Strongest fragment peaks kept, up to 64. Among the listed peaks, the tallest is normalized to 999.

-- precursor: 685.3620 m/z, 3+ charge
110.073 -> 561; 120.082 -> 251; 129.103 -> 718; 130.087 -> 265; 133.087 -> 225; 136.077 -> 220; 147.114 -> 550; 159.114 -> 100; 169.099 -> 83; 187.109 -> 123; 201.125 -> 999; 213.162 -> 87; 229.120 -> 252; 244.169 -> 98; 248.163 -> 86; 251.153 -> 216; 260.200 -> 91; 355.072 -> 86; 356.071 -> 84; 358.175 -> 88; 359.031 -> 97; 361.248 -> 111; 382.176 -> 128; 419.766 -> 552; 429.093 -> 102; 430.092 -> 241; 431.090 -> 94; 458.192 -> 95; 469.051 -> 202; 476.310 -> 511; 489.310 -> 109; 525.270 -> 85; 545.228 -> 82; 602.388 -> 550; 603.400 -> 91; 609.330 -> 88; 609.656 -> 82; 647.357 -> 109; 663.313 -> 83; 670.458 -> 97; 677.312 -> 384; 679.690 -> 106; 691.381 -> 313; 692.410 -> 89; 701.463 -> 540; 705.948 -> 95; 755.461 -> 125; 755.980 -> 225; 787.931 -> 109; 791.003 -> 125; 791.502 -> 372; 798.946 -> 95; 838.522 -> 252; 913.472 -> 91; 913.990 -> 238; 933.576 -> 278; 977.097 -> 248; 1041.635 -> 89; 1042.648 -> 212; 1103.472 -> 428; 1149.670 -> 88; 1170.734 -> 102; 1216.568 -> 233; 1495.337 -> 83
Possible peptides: {"DLNDSKWEDIHVITGALK": 0.99}
Elemental formula: C91H144N24O30
Theoretical neutral mass: 2053.0480 Da
Error: +7.9 ppm
Backbone bonds with an ion: 11 of 17
Taxon: Homo sapiens
Residues the ladder does not order: D1-L2, N3-D4, W7-D9, T14-A16
Ion assignments: 201.125 [a2], 129.103 [y1-H2O], 110.073 [H immonium], 419.766 [y8^2], 147.114 [y1], 602.388 [y6], 701.463 [y7], 476.310 [y9^2], 1103.472 [b9], 677.312 [b11^2], 691.381 [y12^2], 130.087 [y1-NH3], 229.120 [b2], 838.522 [y8], 1216.568 [b10], 251.153 [internal IH], 489.310 [y5], 679.690 [parent-NH3^3], 458.192 [b4], 798.946 [y14^2], 260.200 [y2], 913.472 [y16^2], 609.330 [y16^3], 213.162 [internal VI], 545.228 [b5]

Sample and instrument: Species sampled: Homo sapiens. Precursor fragmentation: HCD.